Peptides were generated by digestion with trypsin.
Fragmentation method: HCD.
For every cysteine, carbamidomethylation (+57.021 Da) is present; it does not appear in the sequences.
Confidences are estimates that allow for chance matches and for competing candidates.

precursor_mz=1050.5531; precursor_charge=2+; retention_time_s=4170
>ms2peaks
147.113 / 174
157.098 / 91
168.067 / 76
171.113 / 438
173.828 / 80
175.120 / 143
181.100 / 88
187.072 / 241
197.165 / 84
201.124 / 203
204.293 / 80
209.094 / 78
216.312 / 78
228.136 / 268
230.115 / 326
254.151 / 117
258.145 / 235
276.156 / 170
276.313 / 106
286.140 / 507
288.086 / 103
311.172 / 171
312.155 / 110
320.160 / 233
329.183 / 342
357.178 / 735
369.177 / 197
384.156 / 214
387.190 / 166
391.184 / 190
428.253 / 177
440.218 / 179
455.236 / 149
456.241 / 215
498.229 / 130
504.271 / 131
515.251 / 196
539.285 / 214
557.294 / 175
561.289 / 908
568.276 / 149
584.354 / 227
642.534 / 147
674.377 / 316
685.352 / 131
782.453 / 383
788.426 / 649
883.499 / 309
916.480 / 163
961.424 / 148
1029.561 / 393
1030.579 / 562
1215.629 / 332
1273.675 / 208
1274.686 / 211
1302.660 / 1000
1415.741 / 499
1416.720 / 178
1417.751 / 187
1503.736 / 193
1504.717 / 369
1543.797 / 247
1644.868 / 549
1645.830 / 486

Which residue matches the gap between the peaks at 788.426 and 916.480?
The observed gap, 128.054, agrees with the residue mass of glutamine (Q), 128.059.

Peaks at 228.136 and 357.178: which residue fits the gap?
A residue mass of 129.043, that of glutamate (E), matches the observed gap of 129.042.

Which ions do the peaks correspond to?
147.113 (y1), 157.098 (int. VG), 171.113 (b2), 187.072 (int. GE), 201.124 (int. VT), 228.136 (b3), 230.115 (int. TQ), 258.145 (y2-H2O), 276.156 (y2), 286.140 (int. VGE), 329.183 (a4), 357.178 (b4), 387.190 (int. GEVT), 391.184 (y3), 428.253 (a5), 456.241 (b5), 504.271 (y4), 539.285 (b6-H2O), 557.294 (b6), 561.289 (y5), 674.377 (y6), 685.352 (b7), 788.426 (y7), 916.480 (y8), 1029.561 (y9), 1215.629 (y11), 1302.660 (y12), 1415.741 (y13), 1543.797 (y14), 1644.868 (y15)

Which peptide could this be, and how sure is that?
AVGEVTQLSADLQNLGLDEK (0.90)

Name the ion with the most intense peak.
What appears at m/z 1302.660 is y12, namely the last 12 residues (SADLQNLGLDEK), charge 1+.